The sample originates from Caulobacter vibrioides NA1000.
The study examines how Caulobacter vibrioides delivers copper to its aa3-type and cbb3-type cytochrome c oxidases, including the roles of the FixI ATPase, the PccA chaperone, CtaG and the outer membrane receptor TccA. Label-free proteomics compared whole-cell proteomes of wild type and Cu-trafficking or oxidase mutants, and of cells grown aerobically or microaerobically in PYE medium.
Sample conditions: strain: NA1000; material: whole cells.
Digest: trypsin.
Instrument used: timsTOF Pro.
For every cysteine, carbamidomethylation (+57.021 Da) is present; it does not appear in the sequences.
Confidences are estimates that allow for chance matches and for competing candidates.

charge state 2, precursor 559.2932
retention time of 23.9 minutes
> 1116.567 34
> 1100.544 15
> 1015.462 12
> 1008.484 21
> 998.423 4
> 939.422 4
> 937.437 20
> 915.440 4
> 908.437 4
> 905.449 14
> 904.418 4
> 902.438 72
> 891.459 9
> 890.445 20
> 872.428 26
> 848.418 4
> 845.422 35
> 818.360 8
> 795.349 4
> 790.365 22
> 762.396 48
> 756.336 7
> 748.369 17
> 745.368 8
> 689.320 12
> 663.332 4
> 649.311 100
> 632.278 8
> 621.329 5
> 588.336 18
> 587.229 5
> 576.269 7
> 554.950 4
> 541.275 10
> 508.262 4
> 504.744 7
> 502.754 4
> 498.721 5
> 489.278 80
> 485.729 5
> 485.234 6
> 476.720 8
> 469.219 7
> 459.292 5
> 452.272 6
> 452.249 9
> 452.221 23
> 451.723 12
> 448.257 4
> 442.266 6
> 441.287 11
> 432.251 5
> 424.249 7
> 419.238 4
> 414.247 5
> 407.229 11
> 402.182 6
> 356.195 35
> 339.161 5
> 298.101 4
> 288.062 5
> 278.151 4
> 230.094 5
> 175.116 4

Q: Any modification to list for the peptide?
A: No modification to report.

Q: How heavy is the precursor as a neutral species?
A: It is 1116.572 Da, since (m/z − 1.00728) × 2 gives that value.

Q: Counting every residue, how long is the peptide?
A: Residue count: 10.

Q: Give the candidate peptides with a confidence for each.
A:
- LNQLCGSGLR (confident, 99%)

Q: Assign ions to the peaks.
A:
m/z 649.311: y6
m/z 489.278: y5
m/z 762.396: y7
m/z 356.195: b3
m/z 872.428: y8-H2O
m/z 890.445: y8
m/z 452.249: b4-NH3
m/z 745.368: y7-NH3
m/z 632.278: y6-NH3
m/z 756.336: b7-NH3
m/z 402.182: internal-QLC
m/z 339.161: b3-NH3
m/z 414.247: y4-H2O
m/z 432.251: y4
m/z 175.116: y1
m/z 502.754: y9++

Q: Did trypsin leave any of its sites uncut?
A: None were missed.

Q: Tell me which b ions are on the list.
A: b3.

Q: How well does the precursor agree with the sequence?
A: Theoretical m/z 559.2928; mass error +0.8 ppm.

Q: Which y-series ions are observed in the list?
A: y1, y4, y5, y6, y7, y8 and y9.